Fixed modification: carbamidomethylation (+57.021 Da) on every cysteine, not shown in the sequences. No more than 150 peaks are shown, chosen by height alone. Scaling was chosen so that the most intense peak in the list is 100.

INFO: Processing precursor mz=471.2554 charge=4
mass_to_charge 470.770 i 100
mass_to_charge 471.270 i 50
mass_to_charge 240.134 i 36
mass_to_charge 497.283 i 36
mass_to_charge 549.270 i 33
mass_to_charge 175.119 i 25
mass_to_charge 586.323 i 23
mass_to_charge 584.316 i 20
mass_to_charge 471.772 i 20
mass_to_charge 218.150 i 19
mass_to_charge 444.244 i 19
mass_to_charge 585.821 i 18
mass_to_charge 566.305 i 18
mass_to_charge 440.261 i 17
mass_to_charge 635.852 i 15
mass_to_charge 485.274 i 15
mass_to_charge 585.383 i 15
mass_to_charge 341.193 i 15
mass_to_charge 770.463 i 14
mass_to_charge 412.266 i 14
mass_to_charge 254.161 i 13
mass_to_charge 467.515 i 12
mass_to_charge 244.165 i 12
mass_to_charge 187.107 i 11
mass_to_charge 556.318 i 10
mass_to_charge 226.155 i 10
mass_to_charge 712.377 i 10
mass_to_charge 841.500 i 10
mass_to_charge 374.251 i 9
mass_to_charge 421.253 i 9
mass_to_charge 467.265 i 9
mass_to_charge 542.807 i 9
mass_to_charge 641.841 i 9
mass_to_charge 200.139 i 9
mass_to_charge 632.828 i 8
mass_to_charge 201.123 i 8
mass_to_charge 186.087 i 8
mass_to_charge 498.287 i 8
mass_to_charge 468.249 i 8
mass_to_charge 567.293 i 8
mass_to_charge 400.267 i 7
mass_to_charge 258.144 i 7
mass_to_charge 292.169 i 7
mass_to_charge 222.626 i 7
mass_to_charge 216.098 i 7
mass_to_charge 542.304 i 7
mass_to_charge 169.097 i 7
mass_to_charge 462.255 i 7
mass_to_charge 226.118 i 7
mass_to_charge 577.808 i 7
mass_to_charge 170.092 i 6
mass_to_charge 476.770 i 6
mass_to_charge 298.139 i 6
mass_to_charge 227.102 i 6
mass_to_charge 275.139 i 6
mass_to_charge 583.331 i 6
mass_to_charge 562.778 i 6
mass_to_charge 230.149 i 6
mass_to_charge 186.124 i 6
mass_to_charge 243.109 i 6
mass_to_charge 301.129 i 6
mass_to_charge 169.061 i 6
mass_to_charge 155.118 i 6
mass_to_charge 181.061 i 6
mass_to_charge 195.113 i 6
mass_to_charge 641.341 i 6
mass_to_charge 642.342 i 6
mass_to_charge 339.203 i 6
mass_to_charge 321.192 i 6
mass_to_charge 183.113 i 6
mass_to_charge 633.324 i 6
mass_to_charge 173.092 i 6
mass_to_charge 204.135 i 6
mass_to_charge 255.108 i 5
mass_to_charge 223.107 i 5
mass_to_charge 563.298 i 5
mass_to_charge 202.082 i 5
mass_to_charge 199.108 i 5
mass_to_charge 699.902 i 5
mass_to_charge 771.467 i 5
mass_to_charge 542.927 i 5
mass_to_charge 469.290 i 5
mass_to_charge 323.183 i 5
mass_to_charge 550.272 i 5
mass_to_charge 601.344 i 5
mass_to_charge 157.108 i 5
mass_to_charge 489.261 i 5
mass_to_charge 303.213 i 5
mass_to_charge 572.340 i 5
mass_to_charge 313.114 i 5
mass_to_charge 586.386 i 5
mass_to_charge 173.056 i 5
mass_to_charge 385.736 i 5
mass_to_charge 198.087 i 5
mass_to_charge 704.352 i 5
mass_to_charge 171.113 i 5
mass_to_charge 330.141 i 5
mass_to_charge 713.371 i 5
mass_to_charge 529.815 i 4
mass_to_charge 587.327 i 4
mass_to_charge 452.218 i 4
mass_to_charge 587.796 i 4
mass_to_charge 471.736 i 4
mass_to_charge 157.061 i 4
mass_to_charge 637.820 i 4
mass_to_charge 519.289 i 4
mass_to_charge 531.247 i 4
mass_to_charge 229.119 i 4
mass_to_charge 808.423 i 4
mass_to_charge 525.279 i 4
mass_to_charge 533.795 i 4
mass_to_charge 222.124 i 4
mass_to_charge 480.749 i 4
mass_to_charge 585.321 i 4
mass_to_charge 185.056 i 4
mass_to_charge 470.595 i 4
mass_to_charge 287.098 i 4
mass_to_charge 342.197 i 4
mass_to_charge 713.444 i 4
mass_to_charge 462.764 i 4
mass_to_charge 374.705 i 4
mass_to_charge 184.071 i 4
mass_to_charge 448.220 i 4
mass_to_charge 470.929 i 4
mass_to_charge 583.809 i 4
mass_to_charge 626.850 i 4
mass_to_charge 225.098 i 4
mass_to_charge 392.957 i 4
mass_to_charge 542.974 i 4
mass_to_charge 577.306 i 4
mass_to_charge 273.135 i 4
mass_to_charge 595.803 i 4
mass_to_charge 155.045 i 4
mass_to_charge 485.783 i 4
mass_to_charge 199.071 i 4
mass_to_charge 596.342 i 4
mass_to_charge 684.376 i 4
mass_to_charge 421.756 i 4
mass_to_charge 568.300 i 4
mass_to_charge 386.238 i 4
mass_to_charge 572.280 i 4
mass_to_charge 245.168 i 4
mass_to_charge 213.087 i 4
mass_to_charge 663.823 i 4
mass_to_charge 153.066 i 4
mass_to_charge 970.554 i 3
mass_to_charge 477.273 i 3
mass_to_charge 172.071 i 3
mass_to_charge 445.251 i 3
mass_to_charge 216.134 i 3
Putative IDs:
1. RPSVGSQSNQAGQGKRPK, near certain
PTMs: none
Share of listed intensity explained: 32%
Bonds covered: 13 of 17
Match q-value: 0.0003
Species: Homo sapiens
Stretches of unproven order: R1-P2, N9-Q10, G14-K15, P17-K18
Annotated peaks: 226.155: y2-H2O, 243.109: int. GQG, 244.165: y2, 245.168: y2 isotope, 254.161: b2, 323.183: b3-H2O, 330.141: int. QSN, 341.193: b3, 342.197: b3 isotope, 385.736: y7^2+, 386.238: y7^2+ isotope, 400.267: y3, 412.266: a4, 421.253: y8^2+, 421.756: y8^2+ isotope, 440.261: b4, 448.220: b9-H2O^2+, 469.290: a5, 476.770: y9-NH3^2+, 477.273: y9-NH3^2+ isotope, 497.283: b5, 498.287: b5 isotope, 533.795: y10-NH3^2+, 542.304: y10^2+, 542.807: y10^2+ isotope, 556.318: a6, 566.305: b6-H2O, 567.293: b6-NH3, 568.300: b6-NH3 isotope, 577.306: y11-NH3^2+, 584.316: b6, 585.321: b6 isotope, 585.383: y5, 585.821: y11^2+, 586.323: y11^2+ isotope, 586.386: y5 isotope, 641.341: y12-NH3^2+, 684.376: a7, 712.377: b7, 713.444: y6, 770.463: y7, 771.467: y7 isotope, 841.500: y8

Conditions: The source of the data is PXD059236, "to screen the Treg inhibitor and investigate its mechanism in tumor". The biological material was derived from Homo sapiens. Cleavage enzyme: trypsin. Mass spectrometer Orbitrap Fusion Lumos, fragmentation HCD.